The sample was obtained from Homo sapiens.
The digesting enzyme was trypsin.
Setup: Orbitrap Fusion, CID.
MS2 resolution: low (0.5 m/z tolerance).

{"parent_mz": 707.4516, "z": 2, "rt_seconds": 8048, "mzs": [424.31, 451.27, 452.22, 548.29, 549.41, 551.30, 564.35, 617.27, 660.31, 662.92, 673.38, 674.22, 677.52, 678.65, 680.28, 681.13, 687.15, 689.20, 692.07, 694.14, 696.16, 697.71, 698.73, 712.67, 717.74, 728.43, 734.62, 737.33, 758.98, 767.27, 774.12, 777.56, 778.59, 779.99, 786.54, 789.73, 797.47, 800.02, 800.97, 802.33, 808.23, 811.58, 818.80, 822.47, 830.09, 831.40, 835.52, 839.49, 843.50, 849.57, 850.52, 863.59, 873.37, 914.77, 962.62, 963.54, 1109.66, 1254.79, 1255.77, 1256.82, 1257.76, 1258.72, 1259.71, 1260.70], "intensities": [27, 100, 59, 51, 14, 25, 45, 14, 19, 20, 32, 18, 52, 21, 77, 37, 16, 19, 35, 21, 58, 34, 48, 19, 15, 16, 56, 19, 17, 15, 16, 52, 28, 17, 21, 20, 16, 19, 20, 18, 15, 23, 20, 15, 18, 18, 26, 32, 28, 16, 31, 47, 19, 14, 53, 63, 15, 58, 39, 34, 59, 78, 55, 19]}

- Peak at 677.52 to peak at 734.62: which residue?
  The difference is 57.10, which corresponds to glycine (G), residue mass 57.02.

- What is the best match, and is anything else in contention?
  (tmtpro)-FVEGLLK(tmtpro), probability 99%

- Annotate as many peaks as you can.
  * 451.27 = y1
* 564.35 = y2
* 677.52 = y3
* 734.62 = y4
* 863.59 = y5
* 962.62 = y6
* 551.30 = b2
* 680.28 = b3
* 737.33 = b4
* 850.52 = b5
* 963.54 = b6
* 424.31 = a1
* 822.47 = a5
* 698.73 = prec-H2O++
* 678.65 = y3 13C
* 681.13 = b3 13C